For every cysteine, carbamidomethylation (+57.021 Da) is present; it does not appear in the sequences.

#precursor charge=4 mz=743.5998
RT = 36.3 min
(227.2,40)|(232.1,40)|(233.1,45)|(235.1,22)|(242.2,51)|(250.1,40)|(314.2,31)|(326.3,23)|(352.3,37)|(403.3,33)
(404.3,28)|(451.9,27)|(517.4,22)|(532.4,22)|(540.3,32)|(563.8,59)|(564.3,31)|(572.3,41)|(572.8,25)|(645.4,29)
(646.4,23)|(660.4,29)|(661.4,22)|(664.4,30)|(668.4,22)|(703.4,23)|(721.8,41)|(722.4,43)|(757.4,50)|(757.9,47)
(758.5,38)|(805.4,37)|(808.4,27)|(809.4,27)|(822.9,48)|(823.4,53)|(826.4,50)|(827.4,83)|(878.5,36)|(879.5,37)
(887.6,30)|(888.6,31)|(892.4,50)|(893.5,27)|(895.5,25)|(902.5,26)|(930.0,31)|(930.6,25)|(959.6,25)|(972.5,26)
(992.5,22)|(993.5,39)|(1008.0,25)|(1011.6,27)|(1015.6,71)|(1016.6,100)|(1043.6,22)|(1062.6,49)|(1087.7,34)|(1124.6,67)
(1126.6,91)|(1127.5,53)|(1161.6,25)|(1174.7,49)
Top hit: LAPSFSFHAAGLQMAGQMPHSHQYSDR (confidence 0.90)
Formula: C130H191N39O38S2
Calculated mass: 2970.3654 Da
Intensity explained: 21%
Protein: Dual specificity tyrosine-phosphorylation-regulated kinase 1A (DYRK1A, Q13627)
Organism: Homo sapiens
Order taken from the database: L1-A2, P3-Q13, A15-M18, P19-H20, Y24-R27
Marked peaks:
| m/z | ion |
|---|---|
| 1126.6 | y9 |
| 1127.5 | y9 M+1 |
| 892.4 | y7 |
| 757.4 | y13^2 |
| 822.9 | y14^2 |
| 805.4 | y6 |
| 540.3 | y4 |
| 930.0 | y25^3 |
| 664.4 | b13^2 |
| 893.5 | y7 M+1 |
| 1011.6 | b10-H2O or y8-H2O |
| 668.4 | y5 |

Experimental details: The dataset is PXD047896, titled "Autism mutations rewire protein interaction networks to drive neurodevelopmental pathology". In terms of species, the sample is from Homo sapiens. The sample: method: Orbitrap Fusion Lumos, label-free. The peptides result from digestion with trypsin. Fragmentation type: HCD. The fragment scans are low resolution (about ±0.5 m/z).